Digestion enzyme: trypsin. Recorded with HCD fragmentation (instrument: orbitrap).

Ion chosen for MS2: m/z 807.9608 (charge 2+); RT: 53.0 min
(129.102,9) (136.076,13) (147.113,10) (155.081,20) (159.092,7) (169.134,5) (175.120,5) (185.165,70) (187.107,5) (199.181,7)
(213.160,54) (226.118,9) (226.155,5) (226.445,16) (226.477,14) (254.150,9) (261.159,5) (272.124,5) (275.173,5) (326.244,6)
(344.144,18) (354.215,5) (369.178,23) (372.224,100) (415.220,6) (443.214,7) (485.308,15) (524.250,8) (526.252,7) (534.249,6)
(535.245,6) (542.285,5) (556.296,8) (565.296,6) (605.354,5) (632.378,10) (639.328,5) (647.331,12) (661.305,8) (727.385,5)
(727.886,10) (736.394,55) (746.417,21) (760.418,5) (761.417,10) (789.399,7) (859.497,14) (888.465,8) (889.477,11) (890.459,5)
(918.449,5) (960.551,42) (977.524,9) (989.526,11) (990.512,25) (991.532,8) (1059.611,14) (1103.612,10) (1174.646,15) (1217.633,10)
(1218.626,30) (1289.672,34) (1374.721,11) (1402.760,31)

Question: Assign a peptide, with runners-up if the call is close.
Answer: VILDDVTLNFLPGAK
Estimated probability: 99%
Runners-up: none close

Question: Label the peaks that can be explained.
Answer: 129.102 [y1-18]; 147.113 [y1]; 155.081 [PG internal]; 185.165 [a2]; 213.160 [b2]; 226.118 [PGA internal]; 261.159 [FL internal]; 275.173 [y3]; 326.244 [b3]; 344.144 [LDD internal]; 354.215 [y4-18]; 372.224 [y4]; 443.214 [LDDV internal]; 485.308 [y5]; 556.296 [b5]; 632.378 [y6]; 746.417 [y7]; 859.497 [y8]; 960.551 [y9]; 1059.611 [y10]; 1174.646 [y11]; 1289.672 [y12]; 1402.760 [y13]